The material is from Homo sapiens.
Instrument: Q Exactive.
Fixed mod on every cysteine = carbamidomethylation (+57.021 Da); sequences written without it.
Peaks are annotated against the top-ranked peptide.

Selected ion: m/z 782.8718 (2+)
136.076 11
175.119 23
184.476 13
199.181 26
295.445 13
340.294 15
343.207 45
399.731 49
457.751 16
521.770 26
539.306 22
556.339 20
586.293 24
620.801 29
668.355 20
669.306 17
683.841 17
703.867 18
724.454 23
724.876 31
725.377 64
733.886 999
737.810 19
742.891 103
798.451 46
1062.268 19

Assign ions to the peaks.
175.119 = y1; 343.207 = y3; 556.339 = y5; 798.451 = y7; 399.731 = y7 2+; 521.770 = y9 2+; 586.293 = y10 2+; 539.306 = y5-NH3; 668.355 = y6-NH3; 620.801 = y11-H3PO4 2+; 669.306 = b6-H3PO4; 199.181 = a2; 733.886 = prec-H3PO4 2+

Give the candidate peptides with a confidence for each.
LIS(ph)EEDLEGRPAR
Reliability: 99%
Other possibilities: none

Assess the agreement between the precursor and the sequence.
The m/z should be 782.8720 in theory, so the error is -0.2 ppm.

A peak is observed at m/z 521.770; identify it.
The peak at m/z 521.770 is y9 2+: the last 9 residues (EDLEGRPAR), charge 2+.